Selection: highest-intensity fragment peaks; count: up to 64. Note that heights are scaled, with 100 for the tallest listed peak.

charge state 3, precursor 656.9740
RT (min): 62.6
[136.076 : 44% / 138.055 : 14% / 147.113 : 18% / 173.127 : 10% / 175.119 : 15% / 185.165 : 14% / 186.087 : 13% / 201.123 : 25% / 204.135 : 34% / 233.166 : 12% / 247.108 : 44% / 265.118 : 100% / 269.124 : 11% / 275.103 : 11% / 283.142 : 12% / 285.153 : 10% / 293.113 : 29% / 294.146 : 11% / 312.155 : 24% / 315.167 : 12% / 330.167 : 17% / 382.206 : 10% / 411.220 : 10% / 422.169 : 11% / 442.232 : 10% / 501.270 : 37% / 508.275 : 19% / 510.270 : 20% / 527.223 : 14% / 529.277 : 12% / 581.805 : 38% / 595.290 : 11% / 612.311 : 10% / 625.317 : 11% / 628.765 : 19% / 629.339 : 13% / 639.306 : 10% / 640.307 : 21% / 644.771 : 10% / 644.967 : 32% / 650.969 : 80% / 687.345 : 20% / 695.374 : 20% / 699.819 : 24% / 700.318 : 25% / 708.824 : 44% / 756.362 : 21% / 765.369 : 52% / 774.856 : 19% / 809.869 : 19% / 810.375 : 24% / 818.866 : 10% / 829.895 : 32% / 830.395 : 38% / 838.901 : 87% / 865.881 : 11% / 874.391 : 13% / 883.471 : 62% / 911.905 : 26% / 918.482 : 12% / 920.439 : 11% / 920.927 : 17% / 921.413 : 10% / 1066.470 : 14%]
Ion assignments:
- 265.118: a2
- 838.901: y15²⁺
- 650.969: p-H2O³⁺
- 765.369: y14²⁺
- 136.076: imm. Y
- 708.824: y13²⁺
- 830.395: y15-NH3²⁺
- 204.135: y2
- 829.895: y15-H2O²⁺
- 293.113: b2
- 911.905: b16²⁺
- 700.318: y13-NH3²⁺
- 699.819: y13-H2O²⁺
- 810.375: b14-H2O²⁺ isotope
- 756.362: y14-H2O²⁺
- 695.374: y6
- 809.869: b14-H2O²⁺
- 147.113: y1
- 874.391: b15-H2O²⁺
- 186.087: int(NA)
- 315.167: y3-H2O
- 422.169: b3-H2O
- 920.439: y16²⁺
- 275.103: b2-H2O
- 818.866: b14²⁺
- 285.153: int(NAV)
Top hit: EYFINNAVAVDSFKEGK, carrying a potassium ion in place of a proton (+37.956 Da) at an undetermined site, 90%

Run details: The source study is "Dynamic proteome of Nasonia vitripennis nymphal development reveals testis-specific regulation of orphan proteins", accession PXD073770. The sample originates from Nasonia vitripennis. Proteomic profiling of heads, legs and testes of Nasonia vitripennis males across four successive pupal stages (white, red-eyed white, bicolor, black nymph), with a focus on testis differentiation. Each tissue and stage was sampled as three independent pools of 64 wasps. Peptides were generated by digestion with trypsin. Spectra were acquired on Q Exactive HF.